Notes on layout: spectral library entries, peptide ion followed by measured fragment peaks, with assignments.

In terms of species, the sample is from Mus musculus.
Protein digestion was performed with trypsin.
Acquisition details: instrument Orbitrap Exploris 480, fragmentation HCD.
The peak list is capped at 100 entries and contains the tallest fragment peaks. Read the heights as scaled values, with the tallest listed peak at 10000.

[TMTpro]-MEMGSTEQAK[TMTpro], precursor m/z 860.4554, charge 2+
138.056 | 1016
152.271 | 452
159.142 | 512
164.651 | 410
174.154 | 524
174.468 | 415
175.120 | 1420
180.918 | 412
183.011 | 545
183.114 | 502
200.141 | 715
200.874 | 434
206.369 | 436
226.605 | 2171
226.613 | 10000
228.136 | 1515
230.171 | 2122
232.178 | 520
233.182 | 594
248.196 | 812
253.197 | 414
255.958 | 416
255.967 | 418
282.630 | 443
305.216 | 1871 tag ion
324.230 | 531
363.304 | 443
388.291 | 496
407.447 | 439
418.302 | 1256
436.258 | 704 b1
442.318 | 643
451.323 | 2574 y1
474.950 | 605
495.923 | 465
522.361 | 1112 y2
529.080 | 486
564.360 | 479
565.301 | 1511 b2
574.862 | 562
635.460 | 627
650.423 | 810 y3
689.374 | 1264
695.001 | 438
696.344 | 753 b3
696.394 | 568
714.403 | 568
735.801 | 492
762.445 | 476 y4-NH3
776.445 | 579
779.458 | 605 y4
792.652 | 503
796.418 | 695
796.918 | 1523
797.441 | 2338
809.287 | 584
828.419 | 615
840.396 | 494 b5
849.045 | 496
851.938 | 1225 prec-NH3^2
852.438 | 1525 prec-NH3^2 isotope
880.514 | 853 y5
979.511 | 943
1024.571 | 567 y7
1070.486 | 676 b7
1129.535 | 609
1198.549 | 774 b8
1431.698 | 629
1436.697 | 501
1454.994 | 559
1458.680 | 568
1558.767 | 792
1559.763 | 1282
1560.771 | 1492
1562.775 | 1296
1564.784 | 1697
Probability: 0.99

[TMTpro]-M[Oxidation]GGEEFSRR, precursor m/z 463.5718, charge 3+
120.070 | 454
120.082 | 1742 imm F
141.066 | 276
144.079 | 181
148.093 | 195
150.100 | 192
151.097 | 237
152.058 | 408
157.109 | 224 y1-H2O
158.093 | 318 y1-NH3
175.120 | 3811 y1
187.073 | 185
192.078 | 298
194.631 | 264
226.606 | 717
226.614 | 1182
226.630 | 564
230.172 | 521
231.114 | 215
251.653 | 195
255.141 | 243
274.652 | 283 y4-NH3^2
276.218 | 659
277.226 | 317
283.166 | 1703 y4^2
305.216 | 580 tag ion
314.196 | 186 y2-NH3
331.222 | 243 y2
338.682 | 302 y5-H2O^2
347.687 | 1144 y5^2
366.191 | 245
376.254 | 524
388.254 | 462
388.292 | 203
401.228 | 1782 y3-NH3
409.222 | 443
413.560 | 386
418.255 | 389 y3
433.231 | 1802
436.570 | 243
440.721 | 355 y7^2
442.239 | 10000 prec-CH4SO^3
445.276 | 563 b2-CH4SO
451.324 | 222
452.252 | 383 b1
458.563 | 499
468.224 | 487
469.231 | 2046 y8^2
482.221 | 344
488.223 | 180
496.734 | 1034
497.236 | 1086
502.298 | 1377 b3-CH4SO
505.292 | 221
509.275 | 205 b2
510.749 | 562
538.265 | 276
539.265 | 286
548.272 | 435
548.297 | 1886 y4-NH3
561.801 | 189
565.324 | 660 y4
566.297 | 376 b3
573.775 | 349
574.276 | 401
575.780 | 567
576.280 | 1038
576.783 | 1423
581.788 | 1208
582.287 | 1587
582.787 | 1957
584.290 | 2280
584.316 | 184
584.791 | 3459
585.295 | 4646
598.789 | 394 b8-H2O^2
603.346 | 410
617.295 | 438
617.794 | 451
631.341 | 1421 b4-CH4SO
634.338 | 216
659.330 | 447
677.341 | 1091 y5-NH3
695.339 | 280 b4
760.386 | 917 b5-CH4SO
781.353 | 323
806.384 | 321 y6-NH3
846.381 | 186
863.407 | 438 y7-NH3
877.423 | 426
895.433 | 232
902.414 | 229
920.428 | 1866 y8-NH3
937.457 | 603 y8
960.459 | 244
994.468 | 201
1003.465 | 1009
1012.479 | 303
1013.484 | 374
1020.492 | 319
Probability: 0.99